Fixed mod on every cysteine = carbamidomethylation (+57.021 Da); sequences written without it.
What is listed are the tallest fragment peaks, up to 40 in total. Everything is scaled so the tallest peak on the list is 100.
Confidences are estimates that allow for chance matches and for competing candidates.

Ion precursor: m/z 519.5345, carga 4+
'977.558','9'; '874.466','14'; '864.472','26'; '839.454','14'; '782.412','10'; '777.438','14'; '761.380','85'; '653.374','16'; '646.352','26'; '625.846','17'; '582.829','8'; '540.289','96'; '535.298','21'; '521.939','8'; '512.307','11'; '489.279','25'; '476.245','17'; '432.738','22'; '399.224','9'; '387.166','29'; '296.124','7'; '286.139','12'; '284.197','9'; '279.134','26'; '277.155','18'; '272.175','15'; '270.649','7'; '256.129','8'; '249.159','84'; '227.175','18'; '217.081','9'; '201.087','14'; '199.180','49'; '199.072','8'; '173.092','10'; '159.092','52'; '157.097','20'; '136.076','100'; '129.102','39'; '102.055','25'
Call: IIGVEPSESSVLSGGKPGPHK
Probability: 90%
Modifications: none
Chemical formula: C91H151N25O30
Error: +1.5 ppm
Bond coverage: 8 of 20
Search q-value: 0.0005
Organism: Physcomitrium patens
Measured neutral mass: 2074.109 Da
Order not shown by the fragments: V4-E5, P6-E8, S9-V11, G14-K16, P17-K21
Fragment ions:
ion	m/z
imm. E	102.055
y1-H2O	129.102
a2	199.180
b2	227.175
b3	284.197
int GVE	286.139
int IGVE	399.224
y9(2+)	432.738
y10(2+)	489.279
b5	512.307
y16(3+)	521.939
y5	535.298
y13(2+)	625.846
y8	777.438
y16(2+)	782.412
y9	864.472
y10	977.558

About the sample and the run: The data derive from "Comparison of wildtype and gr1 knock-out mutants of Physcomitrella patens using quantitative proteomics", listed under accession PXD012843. This sample is of Physcomitrium patens origin. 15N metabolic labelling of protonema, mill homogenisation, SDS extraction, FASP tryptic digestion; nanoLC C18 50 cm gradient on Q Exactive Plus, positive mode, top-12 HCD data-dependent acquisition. Recorded for this sample: material: protonema; treatment: low light; mixed genotypes: wild type background (plastid roGFP2 sensor line) and gr1 knockout. Peptides were produced with trypsin as the protease. Tandem mass spectra were obtained by HCD.